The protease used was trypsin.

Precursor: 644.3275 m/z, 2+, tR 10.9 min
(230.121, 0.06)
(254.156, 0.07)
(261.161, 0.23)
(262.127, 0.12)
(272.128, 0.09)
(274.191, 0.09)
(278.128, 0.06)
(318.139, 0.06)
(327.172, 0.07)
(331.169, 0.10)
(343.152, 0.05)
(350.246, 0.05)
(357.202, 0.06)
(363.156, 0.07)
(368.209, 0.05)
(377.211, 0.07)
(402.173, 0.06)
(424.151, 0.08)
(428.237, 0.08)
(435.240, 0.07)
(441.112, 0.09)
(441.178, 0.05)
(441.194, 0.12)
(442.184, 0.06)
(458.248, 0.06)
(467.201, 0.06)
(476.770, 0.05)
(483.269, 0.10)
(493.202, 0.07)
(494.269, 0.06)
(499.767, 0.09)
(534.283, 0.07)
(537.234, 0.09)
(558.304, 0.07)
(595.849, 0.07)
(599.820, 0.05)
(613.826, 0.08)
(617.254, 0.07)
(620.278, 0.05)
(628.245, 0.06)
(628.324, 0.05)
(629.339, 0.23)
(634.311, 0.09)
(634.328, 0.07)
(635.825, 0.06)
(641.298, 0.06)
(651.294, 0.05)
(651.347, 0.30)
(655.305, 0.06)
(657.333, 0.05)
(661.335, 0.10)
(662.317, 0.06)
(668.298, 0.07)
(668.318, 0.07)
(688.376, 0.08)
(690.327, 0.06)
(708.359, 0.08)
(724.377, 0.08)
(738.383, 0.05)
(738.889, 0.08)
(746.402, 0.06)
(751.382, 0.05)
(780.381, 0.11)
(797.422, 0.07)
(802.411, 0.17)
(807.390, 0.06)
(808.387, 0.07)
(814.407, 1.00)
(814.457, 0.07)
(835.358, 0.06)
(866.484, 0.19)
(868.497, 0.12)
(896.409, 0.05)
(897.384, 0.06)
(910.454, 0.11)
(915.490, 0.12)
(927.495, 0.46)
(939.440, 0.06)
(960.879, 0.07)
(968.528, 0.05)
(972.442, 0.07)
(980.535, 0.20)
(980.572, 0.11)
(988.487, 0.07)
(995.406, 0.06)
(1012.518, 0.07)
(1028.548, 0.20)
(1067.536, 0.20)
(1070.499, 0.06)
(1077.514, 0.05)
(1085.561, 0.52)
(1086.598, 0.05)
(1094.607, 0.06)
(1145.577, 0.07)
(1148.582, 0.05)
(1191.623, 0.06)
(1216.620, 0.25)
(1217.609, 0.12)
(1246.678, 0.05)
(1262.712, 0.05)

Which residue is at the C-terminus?
K = lysine.

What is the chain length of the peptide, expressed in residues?
The peptide has 11 residues.

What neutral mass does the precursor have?
1286.640 Da, i.e. (m/z − 1.00728) × 2.

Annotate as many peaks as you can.
261.16 is y2+; 651.35 is y5+; 814.41 is y6+; 927.50 is y7+; 1028.55 is y8+; 1085.56 is y9+; 1216.62 is y10+; 634.33 is y5-NH3+; 910.45 is y7-NH3+; 1067.54 is y9-H2O+; 534.28 is y9-H2O++; 896.41 is b8-H2O+; 897.38 is b8-NH3+; 441.18 is YNY internal

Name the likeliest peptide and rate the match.
AMGTLYNYINK [99%]

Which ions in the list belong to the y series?
y2, y5, y6, y7, y8, y9 and y10.

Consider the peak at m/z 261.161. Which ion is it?
At m/z 261.161 the ion is y2+, which denotes the last 2 residues (NK), charge 1+.

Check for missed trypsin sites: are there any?
Missed sites: 0.